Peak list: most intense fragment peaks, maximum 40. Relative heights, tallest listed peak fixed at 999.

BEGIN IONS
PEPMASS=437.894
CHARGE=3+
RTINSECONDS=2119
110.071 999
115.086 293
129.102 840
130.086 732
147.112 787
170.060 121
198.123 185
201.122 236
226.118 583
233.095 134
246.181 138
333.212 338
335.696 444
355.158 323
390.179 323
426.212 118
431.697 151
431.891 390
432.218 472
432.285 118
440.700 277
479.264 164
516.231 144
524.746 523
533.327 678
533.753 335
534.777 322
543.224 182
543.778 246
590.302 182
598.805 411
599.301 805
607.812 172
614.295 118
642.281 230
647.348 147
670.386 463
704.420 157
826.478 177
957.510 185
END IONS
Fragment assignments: y1+ +K = 147.11 | y2+ +V = 246.18 | y3+ +S = 333.21 | y4+ +V = 432.29 | y5+ +T = 533.33 | y6+ +H = 670.39 | y6++ = 335.70 | y8+ +GV = 826.48 | y9+ +M = 957.51 | y9++ = 479.26 | y10++ +E = 543.78 | y11++ +Q = 607.81 | b2+ +PQ = 226.12 | b3+ +E = 355.16 | b5+ +MG = 543.22 | b6+ +V = 642.28 | b7++ +H = 390.18 | b8++ +T = 440.70 | b10++ +VS = 533.75 | y1-H2O+ = 129.10 | y1-NH3+ = 130.09 | y10-H2O++ = 534.78 | y11-H2O++ = 598.81 | y11-NH3++ = 599.30 | b8-H2O++ = 431.70 | b10-H2O++ = 524.75 | a2+ = 198.12 | a6+ = 614.30 | precursor-H2O+++ = 431.89 | precursor-NH3+++ = 432.22 | internal TV = 201.12 | immonium H = 110.07
Putative peptide: PQEMGVHTVSVK
Probability correct: 99%
Calculated mass: 1310.6653 Da
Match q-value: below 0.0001
Species: Homo sapiens
Measured neutral mass: 1310.660 Da
Termini: one end was not made by the enzyme

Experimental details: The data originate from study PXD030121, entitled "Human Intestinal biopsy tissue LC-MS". organism=Homo sapiens. The sample: material: colon biopsy tissue; clinical group: severe ulcerative colitis; treatment: none (no infliximab history). Enzymatic digestion was performed using trypsin. Peptides were fragmented with HCD and the spectra were recorded on Orbitrap Exploris 480.